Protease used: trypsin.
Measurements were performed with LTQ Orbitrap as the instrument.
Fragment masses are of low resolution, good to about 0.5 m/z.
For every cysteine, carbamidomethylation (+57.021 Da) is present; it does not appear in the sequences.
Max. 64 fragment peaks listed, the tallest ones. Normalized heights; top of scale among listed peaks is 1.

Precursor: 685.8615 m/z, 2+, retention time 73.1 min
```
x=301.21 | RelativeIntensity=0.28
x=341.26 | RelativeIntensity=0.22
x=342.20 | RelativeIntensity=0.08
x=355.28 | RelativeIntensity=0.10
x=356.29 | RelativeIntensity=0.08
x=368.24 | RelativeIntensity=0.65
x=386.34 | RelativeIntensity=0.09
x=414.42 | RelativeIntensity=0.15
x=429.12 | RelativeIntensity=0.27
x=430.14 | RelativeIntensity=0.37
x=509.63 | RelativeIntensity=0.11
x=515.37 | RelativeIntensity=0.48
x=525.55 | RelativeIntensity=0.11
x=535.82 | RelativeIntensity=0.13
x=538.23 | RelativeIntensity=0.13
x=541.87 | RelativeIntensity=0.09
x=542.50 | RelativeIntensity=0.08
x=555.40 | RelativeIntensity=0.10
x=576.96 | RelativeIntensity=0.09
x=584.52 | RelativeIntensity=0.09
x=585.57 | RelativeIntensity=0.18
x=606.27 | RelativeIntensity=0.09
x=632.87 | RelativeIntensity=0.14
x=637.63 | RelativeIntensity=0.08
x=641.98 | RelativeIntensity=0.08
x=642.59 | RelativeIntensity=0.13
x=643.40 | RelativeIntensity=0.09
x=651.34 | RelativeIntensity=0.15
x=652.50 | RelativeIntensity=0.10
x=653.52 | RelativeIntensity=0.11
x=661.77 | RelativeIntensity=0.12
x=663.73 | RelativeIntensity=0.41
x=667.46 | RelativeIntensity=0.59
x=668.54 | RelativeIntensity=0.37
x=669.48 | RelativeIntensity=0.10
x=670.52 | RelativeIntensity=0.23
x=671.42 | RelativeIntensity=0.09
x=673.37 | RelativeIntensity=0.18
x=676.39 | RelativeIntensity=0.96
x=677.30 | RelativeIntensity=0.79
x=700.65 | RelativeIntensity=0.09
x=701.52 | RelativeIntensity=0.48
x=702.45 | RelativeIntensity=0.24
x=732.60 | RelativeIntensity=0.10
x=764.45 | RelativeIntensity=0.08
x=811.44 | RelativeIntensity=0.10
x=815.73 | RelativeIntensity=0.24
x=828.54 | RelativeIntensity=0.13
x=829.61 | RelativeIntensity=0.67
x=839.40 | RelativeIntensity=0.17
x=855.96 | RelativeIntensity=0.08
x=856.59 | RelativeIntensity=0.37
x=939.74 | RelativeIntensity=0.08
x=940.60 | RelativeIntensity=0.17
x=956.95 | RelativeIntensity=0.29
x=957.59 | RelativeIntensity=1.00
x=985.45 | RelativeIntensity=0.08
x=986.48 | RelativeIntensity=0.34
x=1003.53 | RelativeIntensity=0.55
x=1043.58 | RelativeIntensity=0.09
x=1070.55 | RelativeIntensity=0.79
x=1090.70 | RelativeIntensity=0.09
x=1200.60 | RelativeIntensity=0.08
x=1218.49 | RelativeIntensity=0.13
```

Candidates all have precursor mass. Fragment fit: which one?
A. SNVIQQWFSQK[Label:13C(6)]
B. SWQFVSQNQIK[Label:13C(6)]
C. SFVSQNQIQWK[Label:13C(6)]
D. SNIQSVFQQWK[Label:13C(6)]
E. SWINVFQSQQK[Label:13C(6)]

Candidate A: SNVIQQWFSQK[Label:13C(6)].

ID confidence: almost certain, 99%
Fragment annotation: y7 957.59 | precursor-H2O^2+ 676.39 | y8 1070.55 | y6 829.61 | y3 368.24 | b8 1003.53 | y5 701.52 | y4 515.37 | b7 856.59 | b3 301.21 | y5 isotope 702.45 | b6 670.52 | y9^2+ 585.57 | b7-NH3 839.40 | b4 414.42 | b10 1218.49 | y10^2+ 642.59 | a4 386.34 | b6 isotope 671.42 | b9 1090.70 | b10-H2O 1200.60 | b8-H2O 985.45 | b5 542.50